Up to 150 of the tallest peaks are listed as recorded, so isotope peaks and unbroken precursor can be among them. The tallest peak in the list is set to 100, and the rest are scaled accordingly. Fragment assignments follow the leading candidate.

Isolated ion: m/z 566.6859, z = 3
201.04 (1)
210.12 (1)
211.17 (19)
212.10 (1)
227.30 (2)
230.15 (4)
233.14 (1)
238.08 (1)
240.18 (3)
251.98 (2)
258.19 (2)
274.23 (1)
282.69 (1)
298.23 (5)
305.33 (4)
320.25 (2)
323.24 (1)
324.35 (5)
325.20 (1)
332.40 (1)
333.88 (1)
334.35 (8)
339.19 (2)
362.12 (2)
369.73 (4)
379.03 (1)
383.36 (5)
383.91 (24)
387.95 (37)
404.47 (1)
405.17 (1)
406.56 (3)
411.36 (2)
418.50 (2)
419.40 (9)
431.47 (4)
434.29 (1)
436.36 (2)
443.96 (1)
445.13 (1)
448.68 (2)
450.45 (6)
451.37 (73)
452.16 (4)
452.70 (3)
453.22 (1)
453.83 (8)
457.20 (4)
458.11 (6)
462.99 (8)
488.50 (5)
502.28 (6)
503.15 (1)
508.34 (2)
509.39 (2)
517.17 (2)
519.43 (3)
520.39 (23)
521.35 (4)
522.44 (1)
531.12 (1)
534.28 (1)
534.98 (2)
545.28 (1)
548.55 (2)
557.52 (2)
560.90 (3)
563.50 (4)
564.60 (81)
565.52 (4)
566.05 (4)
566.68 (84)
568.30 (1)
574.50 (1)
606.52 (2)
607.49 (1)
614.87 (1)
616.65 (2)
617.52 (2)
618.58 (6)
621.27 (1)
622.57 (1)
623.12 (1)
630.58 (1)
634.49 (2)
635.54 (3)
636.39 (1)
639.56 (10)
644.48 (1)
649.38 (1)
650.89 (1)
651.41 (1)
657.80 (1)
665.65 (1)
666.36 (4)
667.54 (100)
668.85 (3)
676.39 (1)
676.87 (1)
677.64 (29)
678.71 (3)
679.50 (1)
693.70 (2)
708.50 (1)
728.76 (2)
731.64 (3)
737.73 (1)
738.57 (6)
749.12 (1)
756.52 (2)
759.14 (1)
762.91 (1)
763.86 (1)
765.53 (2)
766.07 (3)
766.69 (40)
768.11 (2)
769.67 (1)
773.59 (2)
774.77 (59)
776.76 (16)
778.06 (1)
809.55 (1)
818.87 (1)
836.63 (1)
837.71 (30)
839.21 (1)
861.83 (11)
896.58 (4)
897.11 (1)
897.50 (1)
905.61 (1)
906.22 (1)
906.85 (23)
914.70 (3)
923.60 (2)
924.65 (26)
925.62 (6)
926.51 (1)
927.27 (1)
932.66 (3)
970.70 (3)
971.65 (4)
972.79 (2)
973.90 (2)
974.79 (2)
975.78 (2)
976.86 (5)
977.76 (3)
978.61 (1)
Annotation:
334.35,a1 or b4²⁺
383.91,b5²⁺
387.95,y4²⁺
419.40,b6²⁺
431.47,y5²⁺
451.37,y1
520.39,b3
521.35,b3+i
564.60,y2
565.52,y2+i
618.58,y9²⁺
639.56,a4
667.54,b4
677.64,y3
678.71,y3+i
766.69,b5
774.77,y4
837.71,b6
861.83,y5
924.65,b7
925.62,b7+i
932.66,y6
Interpretation: (tmtpro)-GTGFVASPLLK(tmtpro) 99%
Calculated mass: 1697.0373 Da
Precursor mass error: -0.8 ppm
Cleavages seen: 9 of 10
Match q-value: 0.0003
Protein match: Arylsulfatase B (Arsb, P50429)
Taxon: Mus musculus
Measured neutral mass: 1697.036 Da
Order not shown by the fragments: G1-T2

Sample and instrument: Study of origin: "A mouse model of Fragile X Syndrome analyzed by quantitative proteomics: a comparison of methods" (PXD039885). Species: Mus musculus. The sample: material: cerebellum; tmt mix: wild type and Fmr1 knockout. Digestion of the proteins employed trypsin. Instrument: Orbitrap Eclipse; fragmentation: HCD. Low-resolution MS/MS; allow 0.5 m/z on fragment masses.